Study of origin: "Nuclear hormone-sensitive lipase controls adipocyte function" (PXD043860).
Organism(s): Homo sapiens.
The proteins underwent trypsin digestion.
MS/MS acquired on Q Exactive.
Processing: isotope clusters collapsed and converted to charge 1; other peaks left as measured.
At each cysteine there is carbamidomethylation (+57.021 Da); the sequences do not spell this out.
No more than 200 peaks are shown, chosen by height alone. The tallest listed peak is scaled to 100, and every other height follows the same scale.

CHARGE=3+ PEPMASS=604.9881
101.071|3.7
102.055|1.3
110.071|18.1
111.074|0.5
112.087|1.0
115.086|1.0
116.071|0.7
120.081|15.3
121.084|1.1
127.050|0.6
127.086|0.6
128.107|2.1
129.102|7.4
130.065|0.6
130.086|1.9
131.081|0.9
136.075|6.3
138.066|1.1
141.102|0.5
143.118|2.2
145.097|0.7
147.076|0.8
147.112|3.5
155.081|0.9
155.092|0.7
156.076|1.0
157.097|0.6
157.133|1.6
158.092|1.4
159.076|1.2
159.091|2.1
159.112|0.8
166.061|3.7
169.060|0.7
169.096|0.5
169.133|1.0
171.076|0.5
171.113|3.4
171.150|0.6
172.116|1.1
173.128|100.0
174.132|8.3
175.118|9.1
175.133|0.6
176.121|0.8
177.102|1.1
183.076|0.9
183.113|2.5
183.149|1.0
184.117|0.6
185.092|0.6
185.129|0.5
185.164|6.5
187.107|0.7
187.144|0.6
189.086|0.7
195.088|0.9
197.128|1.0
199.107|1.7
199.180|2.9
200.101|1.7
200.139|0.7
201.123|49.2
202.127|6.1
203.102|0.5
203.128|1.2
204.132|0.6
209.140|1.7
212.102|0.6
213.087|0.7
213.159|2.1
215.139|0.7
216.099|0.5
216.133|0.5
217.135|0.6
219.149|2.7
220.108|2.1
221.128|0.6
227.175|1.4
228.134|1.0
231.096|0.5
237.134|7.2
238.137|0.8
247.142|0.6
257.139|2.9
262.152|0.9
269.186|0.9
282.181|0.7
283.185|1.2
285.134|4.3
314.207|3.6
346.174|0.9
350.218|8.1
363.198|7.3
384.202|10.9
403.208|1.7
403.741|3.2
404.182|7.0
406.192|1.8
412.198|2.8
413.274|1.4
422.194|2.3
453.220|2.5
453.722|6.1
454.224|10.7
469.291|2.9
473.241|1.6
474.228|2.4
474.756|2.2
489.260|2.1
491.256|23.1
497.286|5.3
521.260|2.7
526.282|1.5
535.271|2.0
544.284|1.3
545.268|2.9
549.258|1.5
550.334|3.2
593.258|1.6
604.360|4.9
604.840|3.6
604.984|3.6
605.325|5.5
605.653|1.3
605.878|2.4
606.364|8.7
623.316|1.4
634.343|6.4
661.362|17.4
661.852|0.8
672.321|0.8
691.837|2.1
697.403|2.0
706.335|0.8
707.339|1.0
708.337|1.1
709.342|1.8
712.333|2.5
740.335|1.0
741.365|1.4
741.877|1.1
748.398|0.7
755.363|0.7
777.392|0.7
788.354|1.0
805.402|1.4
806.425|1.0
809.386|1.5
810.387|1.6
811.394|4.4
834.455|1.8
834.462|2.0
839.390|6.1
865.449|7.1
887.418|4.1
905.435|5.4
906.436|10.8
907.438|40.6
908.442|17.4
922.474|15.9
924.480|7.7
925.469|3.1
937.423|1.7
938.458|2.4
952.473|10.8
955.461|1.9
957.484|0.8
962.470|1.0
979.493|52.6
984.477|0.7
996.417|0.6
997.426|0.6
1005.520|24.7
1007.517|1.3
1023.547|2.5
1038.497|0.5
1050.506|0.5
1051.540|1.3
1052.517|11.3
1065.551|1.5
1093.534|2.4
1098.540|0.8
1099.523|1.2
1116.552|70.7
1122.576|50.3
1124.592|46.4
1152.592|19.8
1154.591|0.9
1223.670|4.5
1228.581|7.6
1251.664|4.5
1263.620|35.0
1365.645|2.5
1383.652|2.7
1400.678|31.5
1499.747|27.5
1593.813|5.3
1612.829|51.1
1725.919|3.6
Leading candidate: SLIVHFHGGGFVAQTSR
How sure: high
PTMs: none; Chemical formula: C82H125N25O22; Precursor mass error: -0.3 ppm; Matched intensity: 67%; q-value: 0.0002; Order not fixed by the main ion series: none
Fragment assignments:
173.128 → a2
1116.552 → y11
979.493 → y10
1612.829 → y15
201.123 → b2
1124.592 → a11
1263.620 → y12
1400.678 → y13
1499.747 → y14
1005.520 → b10
491.256 → y4
1152.592 → b11
110.071 → immonium H
661.362 → y6
922.474 → y9
120.081 → immonium F
384.202 → int(VHF)
175.118 → y1
174.132 → a2 iso1
350.218 → int(IVH)
363.198 → y3
237.134 → int(VH)
865.449 → y8
185.164 → int(IV-CO)
202.127 → b2 iso1
497.286 → int(IVHF)
1251.664 → b12
1223.670 → a12
285.134 → int(HF)
101.071 → immonium Q
1725.919 → y16
604.984 → parent³⁺
314.207 → b3
171.113 → int(VA)
550.334 → b5
199.180 → int(LI-CO)
257.139 → int(HF-CO)
545.268 → y5-NH3
219.149 → int(FV-CO)
521.260 → int(VHFH)
1383.652 → y13-NH3
183.113 → b2-H2O
474.228 → y4-NH3
422.194 → int(HFH)
143.118 → int(VA-CO)
474.756 → b9²⁺
213.159 → int(IV)
691.837 → y13-H2O²⁺
834.462 → b7
697.403 → b6
200.101 → int(AQ)
209.140 → int(VH-CO)
473.241 → y4-H2O
741.365 → y14-H2O²⁺
413.274 → b4
158.092 → y1-NH3
227.175 → int(LI)
544.284 → y5-H2O
203.128 → b2 iso2
1099.523 → y11-NH3
172.116 → int(VA) iso1
121.084 → immonium F iso1
962.470 → y10-NH3
112.087 → immonium R-NH3
262.152 → y2
195.088 → int(HG)
346.174 → y3-NH3
176.121 → y1 iso1
1098.540 → y11-H2O
661.852 → b13²⁺
238.137 → int(VH) iso1
189.086 → int(TS)
175.133 → a2 iso2
184.117 → b2-H2O iso1
247.142 → int(FV)
171.076 → int(TS-H2O)
111.074 → immonium H iso1